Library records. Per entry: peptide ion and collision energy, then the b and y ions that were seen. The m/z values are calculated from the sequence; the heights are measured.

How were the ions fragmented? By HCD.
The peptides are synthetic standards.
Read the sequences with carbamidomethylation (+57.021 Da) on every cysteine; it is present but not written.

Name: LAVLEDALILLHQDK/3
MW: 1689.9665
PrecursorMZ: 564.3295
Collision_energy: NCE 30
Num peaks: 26
147.113 10 y1
185.128 100 b2
262.140 8 y2
284.197 34 b3
390.198 12 y3
433.758 4 y7²⁺
525.819 13 y9²⁺
526.324 13 b5
527.257 50 y4
583.332 24 y10²⁺
640.341 41 y5
641.350 24 b6
647.854 55 y11²⁺
704.396 89 y12²⁺
712.388 9 b7
753.425 71 y6
753.930 56 y13²⁺
789.448 32 y14²⁺
825.472 5 b8
866.509 51 y7
979.594 27 y8
1050.631 8 y9
1051.640 8 b10
1165.658 18 y10
1294.700 17 y11
1407.784 3 y12

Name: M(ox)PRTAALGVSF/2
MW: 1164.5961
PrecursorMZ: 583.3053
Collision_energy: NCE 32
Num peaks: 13
166.086 43 y1
253.118 74 y2
322.663 5 b6²⁺
379.205 5 b7²⁺
407.716 17 b8²⁺
457.250 2 b9²⁺
500.766 4 b10²⁺
573.281 3 b5
644.318 25 b6
757.403 22 b7
814.424 100 b8
913.492 48 b9
1000.524 7 b10

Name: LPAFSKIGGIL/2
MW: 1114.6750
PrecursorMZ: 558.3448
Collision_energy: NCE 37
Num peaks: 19
132.102 25 y1
211.144 37 b2
245.186 8 y2
282.181 14 b3
359.229 2 y4
429.250 3 b4
436.255 9 b9²⁺
472.313 10 y5
492.797 4 b10²⁺
501.803 82 y10²⁺
600.408 26 y6
644.377 16 b6
687.440 52 y7
757.461 3 b7
834.508 100 y8
871.504 31 b9
905.545 90 y9
984.588 5 b10
1002.598 15 y10

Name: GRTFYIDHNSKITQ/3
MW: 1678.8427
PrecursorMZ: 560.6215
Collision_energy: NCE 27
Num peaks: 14
147.076 100 y1
248.124 36 y2
414.222 32 y7²⁺
471.736 9 y8²⁺
495.743 14 b8²⁺
552.765 18 b9²⁺
576.335 14 y5
625.309 14 b5
660.328 23 b11²⁺
690.378 14 y6
716.870 73 b12²⁺
738.393 9 b6
767.394 55 b13²⁺
853.420 32 b7

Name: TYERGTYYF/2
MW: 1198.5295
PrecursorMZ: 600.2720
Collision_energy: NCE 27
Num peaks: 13
166.086 48 y1
265.118 4 b2
329.150 28 y2
436.201 3 b7²⁺
517.733 3 b8²⁺
550.262 3 b4
607.283 2 b5
708.331 11 b6
806.383 3 y6
871.394 100 b7
935.426 22 y7
1034.458 68 b8
1098.489 3 y8

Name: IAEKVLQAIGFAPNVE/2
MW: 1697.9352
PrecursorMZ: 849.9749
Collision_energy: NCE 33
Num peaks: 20
148.060 5 y1
185.128 5 b2
247.129 10 y2
314.171 4 b3
361.172 6 y3
427.261 3 b8²⁺
442.266 7 b4
458.225 100 y4
483.803 1 b9²⁺
512.313 4 b10²⁺
529.262 18 y5
541.334 15 b5
654.419 9 b6
733.352 1 y7
782.477 8 b7
853.514 10 b8
966.598 8 b9
1023.620 5 b10
1170.688 5 b11
1241.725 10 b12

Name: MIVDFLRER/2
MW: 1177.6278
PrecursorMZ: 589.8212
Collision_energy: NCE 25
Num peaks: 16
175.119 33 y1
245.132 26 b2
304.162 5 y2
344.200 6 b3
360.711 100 y5²⁺
418.225 5 y6²⁺
459.227 6 b4
460.263 2 y3
467.759 14 y7²⁺
524.301 5 y8²⁺
573.347 3 y4
720.415 8 y5
835.442 6 y6
875.481 6 b7
934.510 9 y7
1004.523 26 b8

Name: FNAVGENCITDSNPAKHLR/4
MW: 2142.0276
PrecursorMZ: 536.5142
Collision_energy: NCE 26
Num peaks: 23
175.119 1 y1
262.119 7 b2
333.156 8 b3
361.227 1 y6²⁺
380.204 3 y10³⁺
417.898 1 y11³⁺
425.262 2 y3
432.224 8 b4
461.764 9 y8²⁺
471.242 2 y12³⁺
509.256 2 y13³⁺
519.278 11 y9²⁺
569.802 100 y10²⁺
604.300 3 y16³⁺
618.288 3 b6
626.344 27 y11²⁺
627.979 1 y17³⁺
706.359 6 y12²⁺
721.447 3 y6
732.331 2 b7
763.381 3 y13²⁺
856.413 4 y15²⁺
892.362 7 b8

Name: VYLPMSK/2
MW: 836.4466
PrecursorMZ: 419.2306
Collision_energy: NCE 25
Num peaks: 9
147.113 2 y1
234.145 14 y2
263.139 50 b2
288.165 3 y5²⁺
365.185 6 y3
376.223 4 b3
462.238 90 y4
575.322 100 y5
738.385 58 y6

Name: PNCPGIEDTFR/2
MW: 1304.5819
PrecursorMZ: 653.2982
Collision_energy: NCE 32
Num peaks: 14
175.119 4 y1
212.103 39 b2
322.187 2 y2
372.134 28 b3
423.235 13 y3
467.735 12 y8²⁺
538.262 7 y4
547.750 7 y9²⁺
667.305 15 y5
780.389 5 y6
837.410 21 y7
934.463 100 y8
1094.494 24 y9
1208.536 13 y10

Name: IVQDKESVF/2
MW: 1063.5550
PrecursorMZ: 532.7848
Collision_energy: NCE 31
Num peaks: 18
166.086 100 y1
213.160 76 b2
265.155 6 y2
305.166 2 y5²⁺
341.218 12 b3
400.711 5 b7²⁺
426.709 8 y7²⁺
450.245 2 b8²⁺
456.245 5 b4
476.243 8 y8²⁺
584.340 4 b5
609.324 11 y5
713.383 6 b6
724.351 29 y6
800.415 29 b7
852.410 86 y7
899.483 20 b8
951.478 26 y8

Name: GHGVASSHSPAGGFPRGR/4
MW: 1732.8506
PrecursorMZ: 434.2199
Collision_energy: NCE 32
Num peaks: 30
130.085 7 y3³⁺
175.119 7 y1
195.088 36 b2
232.140 3 y2
252.109 9 b3
305.503 7 y9³⁺
351.178 3 b4
367.172 10 b8²⁺
373.706 8 y7²⁺
380.200 6 y11³⁺
409.225 17 y8²⁺
410.688 4 b9²⁺
422.215 5 b5
438.222 3 y13³⁺
457.751 100 y9²⁺
461.901 9 y14³⁺
485.294 3 y4
494.924 2 y15³⁺
501.267 63 y10²⁺
509.247 3 b6
513.931 11 y16³⁺
569.797 10 y11²⁺
596.279 8 b7
613.313 6 y12²⁺
656.829 8 y13²⁺
692.347 11 y14²⁺
746.406 3 y7
770.392 2 y16²⁺
817.443 2 y8
914.495 2 y9

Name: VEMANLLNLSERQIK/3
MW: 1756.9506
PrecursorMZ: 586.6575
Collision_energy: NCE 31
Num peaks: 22
147.113 20 y1
229.118 75 b2
260.197 7 y2
360.159 5 b3
388.255 3 y3
431.196 2 b4
494.283 11 y8²⁺
544.357 6 y4
550.825 18 y9²⁺
607.367 15 y10²⁺
664.388 45 y11²⁺
673.399 6 y5
699.907 56 y12²⁺
760.431 23 y6
765.427 100 y13²⁺
771.407 2 b7
829.948 37 y14²⁺
873.515 14 y7
987.558 33 y8
998.534 2 b9
1100.642 18 y9
1213.726 3 y10